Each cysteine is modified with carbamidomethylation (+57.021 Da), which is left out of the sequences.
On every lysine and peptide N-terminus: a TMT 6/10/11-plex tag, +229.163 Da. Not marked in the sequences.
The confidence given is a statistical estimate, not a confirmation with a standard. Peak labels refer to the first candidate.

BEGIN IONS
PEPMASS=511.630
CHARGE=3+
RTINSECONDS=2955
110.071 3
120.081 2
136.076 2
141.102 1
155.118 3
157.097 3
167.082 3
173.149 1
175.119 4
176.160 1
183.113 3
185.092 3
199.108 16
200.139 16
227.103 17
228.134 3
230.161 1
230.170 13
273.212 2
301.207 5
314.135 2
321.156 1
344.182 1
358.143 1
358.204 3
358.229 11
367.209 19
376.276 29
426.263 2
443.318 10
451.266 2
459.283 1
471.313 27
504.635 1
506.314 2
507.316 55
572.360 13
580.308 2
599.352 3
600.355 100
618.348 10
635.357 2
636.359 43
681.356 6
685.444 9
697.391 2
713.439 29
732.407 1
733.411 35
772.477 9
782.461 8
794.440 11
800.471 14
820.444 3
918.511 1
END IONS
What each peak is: 600.355 -> b4, 507.316 -> y2, 636.359 -> y3, 733.411 -> y4, 376.276 -> y1, 713.439 -> b5, 471.313 -> b3, 367.209 -> y4^2+, 227.103 -> int PE, 199.108 -> int PE-CO, 800.471 -> b6, 230.170 -> tag ion, 572.360 -> a4, 358.229 -> b2, 618.348 -> y3-H2O, 443.318 -> a3, 685.444 -> a5, 772.477 -> a6, 782.461 -> b6-H2O, 301.207 -> b1, 820.444 -> y5, 157.097 -> int SP-CO, 185.092 -> int SP, 358.204 -> y4-H2O^2+, 167.082 -> int SP-H2O, 273.212 -> a1, 314.135 -> int SPE, 358.143 -> int PEM
Candidate: AGLELSPEMK (confident)
PTMs: only the fixed ones
Elemental formula: C62[13C]8H119N13[15N]2O20S
Theoretical neutral mass: 1531.8686 Da
Matched intensity: 86%
Cleavages seen: 9 of 9
Protein match: Calbindin (Calb1, P12658)
Organism: Mus musculus
Observed mass: 1531.868 Da

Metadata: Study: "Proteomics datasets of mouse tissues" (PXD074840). Source organism: Mus musculus. Experimental condition: strain: C57BL/6N; sex: male and female mixed in TMT set. Proteins were proteolysed with trypsin. The peptide ions were fragmented by HCD; the mass spectrometer was Orbitrap Exploris 240.